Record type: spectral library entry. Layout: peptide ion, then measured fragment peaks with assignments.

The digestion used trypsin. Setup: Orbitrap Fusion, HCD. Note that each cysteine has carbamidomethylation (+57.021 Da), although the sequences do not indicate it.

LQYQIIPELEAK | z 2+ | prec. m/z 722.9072
126.091 87
129.102 50 y1-H2O
130.086 22 y1-NH3
131.117 31
136.075 100 imm Y
141.101 12
143.117 29
147.112 48 y1
157.133 30
159.091 26
169.096 15
169.133 15
171.112 21
173.128 18
173.456 22
173.466 16
175.118 38
181.096 13
183.112 16
185.127 28
185.164 14
186.123 13
187.143 28
197.127 26
199.179 26
200.138 58 y2-H2O
201.122 62 y2-NH3
213.086 14
213.159 14
214.117 75
215.138 40
218.149 16 y2
225.122 24 b2-NH3
227.101 17
227.174 21
228.133 33
229.117 42
233.163 18
242.149 95 b2
243.133 17
244.092 13
249.158 14
254.148 23
261.158 14
283.142 13
285.154 18
292.128 44
298.138 12
327.201 14
329.180 15 y3-H2O
340.185 14 internal IPE
405.211 26 b3
460.275 17 y4
469.228 17 internal PELE
686.368 84 y6
694.332 13
799.451 30 y7
844.412 16
912.534 23 y8
983.458 12
1015.533 18
1116.583 22
1117.587 23
1203.653 21 y10
Chance of being right: 0.99

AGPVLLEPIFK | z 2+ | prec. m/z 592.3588
120.080 16 imm F
126.091 8
127.086 4
129.102 10 y1-H2O
130.086 7 y1-NH3
136.075 11
143.081 8
147.112 14 y1
155.081 9
169.133 64
173.127 6
173.462 4
183.148 6
185.164 97
187.107 13
191.084 7
197.127 34
199.179 5
201.122 6
211.143 6
213.159 58
226.117 27 b3
226.154 6
233.164 4
235.106 5
254.149 11 internal GPV
276.169 4 y2-H2O
285.154 5
294.180 31 y2
297.191 36 a4
299.170 10
310.211 12 internal PVL
325.185 21 b4
326.242 13 internal VLL
339.237 4
355.068 5
358.211 5 internal PIF
365.253 5
367.232 5 internal GPVL
393.248 8
398.238 12
410.274 17 a5
438.269 15 b5
457.242 21
504.316 58 y4
511.321 4
528.326 29 y9^2
541.242 6
570.326 6
615.347 12 y5-H2O
633.357 23 y5
641.362 6
746.441 67 y6
755.405 26
781.893 4
792.740 11
793.075 12
793.409 8
854.472 22
859.524 100 y7
958.591 23 y8
967.555 49
1067.624 4
1188.606 9
Chance of being right: 0.99